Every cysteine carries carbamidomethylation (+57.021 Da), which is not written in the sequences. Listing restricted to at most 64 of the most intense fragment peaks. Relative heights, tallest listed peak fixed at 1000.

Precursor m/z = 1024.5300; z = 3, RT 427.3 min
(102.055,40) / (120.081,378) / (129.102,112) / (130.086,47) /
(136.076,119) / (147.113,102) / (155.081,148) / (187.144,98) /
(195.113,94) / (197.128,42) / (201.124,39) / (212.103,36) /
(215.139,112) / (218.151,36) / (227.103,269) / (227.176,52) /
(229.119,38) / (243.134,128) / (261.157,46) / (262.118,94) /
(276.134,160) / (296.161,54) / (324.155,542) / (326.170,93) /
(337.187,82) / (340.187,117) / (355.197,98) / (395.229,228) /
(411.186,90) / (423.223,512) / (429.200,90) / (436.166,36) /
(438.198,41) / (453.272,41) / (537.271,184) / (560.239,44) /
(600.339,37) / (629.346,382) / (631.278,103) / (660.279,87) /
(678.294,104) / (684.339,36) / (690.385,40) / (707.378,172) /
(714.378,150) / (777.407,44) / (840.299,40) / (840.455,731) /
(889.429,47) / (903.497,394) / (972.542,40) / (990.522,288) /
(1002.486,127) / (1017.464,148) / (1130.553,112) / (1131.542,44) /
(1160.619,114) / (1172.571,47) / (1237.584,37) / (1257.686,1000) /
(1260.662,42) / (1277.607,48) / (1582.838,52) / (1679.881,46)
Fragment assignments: 1257.686 -> y13 | 840.455 -> y17++ | 324.155 -> internal-PPE | 423.223 -> internal-PPEV | 903.497 -> y9 | 629.346 -> y13++ | 120.081 -> imm. F | 990.522 -> y10 | 227.103 -> internal-PE | 537.271 -> y5 | 707.378 -> y7 | 276.134 -> internal-FQ | 714.378 -> internal-PELLFN | 1017.464 -> b8 | 155.081 -> internal-PG | 243.134 -> b2 | 340.187 -> internal-PEL | 1160.619 -> y12 | 129.102 -> y1-H2O | 215.139 -> a2 | 1130.553 -> b9 | 678.294 -> b5 | 147.113 -> y1 | 355.197 -> internal-PGLS | 195.113 -> internal-PP | 262.118 -> internal-FN | 326.170 -> internal-PEV | 660.279 -> b5-H2O | 1582.838 -> y16 | 227.176 -> internal-LL | 1277.607 -> b10 | 130.086 -> y1-NH3 | 261.157 -> internal-LF | 1679.881 -> y17 | 197.128 -> internal-VP | 453.272 -> internal-PELL | 438.198 -> internal-NPPE | 102.055 -> a1 | 201.124 -> y2-NH3 | 229.119 -> internal-EV | 600.339 -> internal-PELLF | 212.103 -> internal-NP | 436.166 -> internal-FQC | 218.151 -> y2
Match: ELFQCPELLFNPPEVPGLSPVGLSTMAK at M+1
Posterior probability: 90%
Modifications: only the fixed ones; Species: Homo sapiens; Measured neutral mass: 3070.568 Da (M+1 peak)

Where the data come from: This sample is of Homo sapiens origin. Sample details: material: ejaculated spermatozoa. Protein digestion was performed with trypsin. The technique used to fragment the peptides was HCD.